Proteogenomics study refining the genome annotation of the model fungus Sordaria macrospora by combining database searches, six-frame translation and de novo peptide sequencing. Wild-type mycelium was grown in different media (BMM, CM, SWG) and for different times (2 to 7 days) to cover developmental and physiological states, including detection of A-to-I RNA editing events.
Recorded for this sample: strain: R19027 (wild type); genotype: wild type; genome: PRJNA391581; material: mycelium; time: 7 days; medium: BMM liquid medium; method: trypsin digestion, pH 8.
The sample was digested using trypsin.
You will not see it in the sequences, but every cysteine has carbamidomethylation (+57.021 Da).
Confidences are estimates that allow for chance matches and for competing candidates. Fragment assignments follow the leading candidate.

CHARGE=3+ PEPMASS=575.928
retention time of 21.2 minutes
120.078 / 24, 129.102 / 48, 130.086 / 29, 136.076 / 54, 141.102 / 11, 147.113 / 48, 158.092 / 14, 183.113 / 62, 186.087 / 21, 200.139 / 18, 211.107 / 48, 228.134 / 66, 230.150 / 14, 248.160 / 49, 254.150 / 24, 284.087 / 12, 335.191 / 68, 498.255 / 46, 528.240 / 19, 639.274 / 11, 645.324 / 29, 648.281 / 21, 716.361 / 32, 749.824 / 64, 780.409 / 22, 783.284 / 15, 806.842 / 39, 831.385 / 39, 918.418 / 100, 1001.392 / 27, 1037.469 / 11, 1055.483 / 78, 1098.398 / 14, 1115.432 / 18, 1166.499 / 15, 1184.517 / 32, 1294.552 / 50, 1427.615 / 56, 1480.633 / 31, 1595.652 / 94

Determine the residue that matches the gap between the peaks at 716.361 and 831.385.
They sit 115.024 apart, and that matches aspartate (D) (residue mass 115.027).

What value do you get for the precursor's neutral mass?
Mass (neutral) 1724.762 Da, computed as (m/z − 1.00728) × 3.

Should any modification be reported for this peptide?
No, there is none to report.

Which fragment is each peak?
y1 147.113; y2 248.160; y3 335.191; y4 498.255; y5 645.324; y6 716.361; y7 831.385; y8 918.418; y9 1055.483; y9^2 528.240; y10 1184.517; y12 1427.615; y13^2 749.824; y14^2 806.842; b2 228.134; y1-H2O 129.102; y1-NH3 130.086; y2-H2O 230.150; y9-H2O 1037.469; y10-H2O 1166.499; y11-NH3^2 648.281; y13-H2O 1480.633; y14-NH3 1595.652; b2-NH3 211.107; a2 200.139; int NA-CO 158.092; int NA 186.087; imm. F 120.078; imm. Y 136.076

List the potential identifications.
LNADQEHSDAFYSTK
Reliability: 99%
Competing matches: none

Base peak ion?
Ion y8 is the peak at m/z 918.418: the last 8 residues (SDAFYSTK), charge 1+.

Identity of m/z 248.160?
Ion y2 is the peak at m/z 248.160: the last 2 residues (TK), charge 1+.

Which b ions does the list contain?
b2.

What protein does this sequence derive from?
U-box domain-containing protein (SMACR_04077, A0A8S8ZK50), residues 497 to 511.